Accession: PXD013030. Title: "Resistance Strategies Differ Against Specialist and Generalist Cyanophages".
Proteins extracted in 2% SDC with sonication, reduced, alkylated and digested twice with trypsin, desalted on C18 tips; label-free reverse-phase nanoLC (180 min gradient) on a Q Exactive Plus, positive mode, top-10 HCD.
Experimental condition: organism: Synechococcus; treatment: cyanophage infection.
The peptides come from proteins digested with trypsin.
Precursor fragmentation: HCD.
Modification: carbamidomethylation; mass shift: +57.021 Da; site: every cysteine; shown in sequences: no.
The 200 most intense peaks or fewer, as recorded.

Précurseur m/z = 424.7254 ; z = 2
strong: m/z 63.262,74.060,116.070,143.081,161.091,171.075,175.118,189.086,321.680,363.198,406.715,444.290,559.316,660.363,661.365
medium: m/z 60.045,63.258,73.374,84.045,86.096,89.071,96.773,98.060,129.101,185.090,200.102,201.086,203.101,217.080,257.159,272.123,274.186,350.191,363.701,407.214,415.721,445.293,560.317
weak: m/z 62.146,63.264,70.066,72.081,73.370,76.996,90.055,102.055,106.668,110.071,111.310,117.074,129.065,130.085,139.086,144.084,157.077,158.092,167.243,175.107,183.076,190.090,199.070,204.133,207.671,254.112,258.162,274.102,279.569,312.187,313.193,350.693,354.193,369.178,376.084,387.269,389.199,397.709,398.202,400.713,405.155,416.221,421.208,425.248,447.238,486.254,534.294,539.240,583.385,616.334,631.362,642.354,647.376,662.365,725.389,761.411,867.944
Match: STTDGLVR
Confidence in the match: 0.99
Molecular formula: C34H61N11O14 | Error: -4.4 ppm | Backbone bonds with an ion: 7 of 7 | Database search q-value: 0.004
Assigned peaks: a1 60.045, Imm-V 72.081, Imm-T 74.060, Imm-L/I 86.096, y1-NH3 158.092, a2 161.091, b2-H2O 171.075, internal TT-CO 175.107, y1 175.118, internal TT-H2O 185.090, b2 189.086, b2 isotope 190.090, internal TD-H2O 199.070, internal TT 203.101, internal TD 217.080, y2-NH3 257.159, y2-NH3 isotope 258.162, b3-H2O 272.123, internal TDG 274.102, y2 274.186, y6-H2O++ 321.680, y3 387.269, b4 405.155, p-H2O++ 415.721, p-H2O++ isotope 416.221, y4 444.290, y4 isotope 445.293, y5 559.316, y5 isotope 560.317, y6-H2O 642.354, y6 660.363, y6 isotope 661.365, y6 2nd isotope 662.365, y7 761.411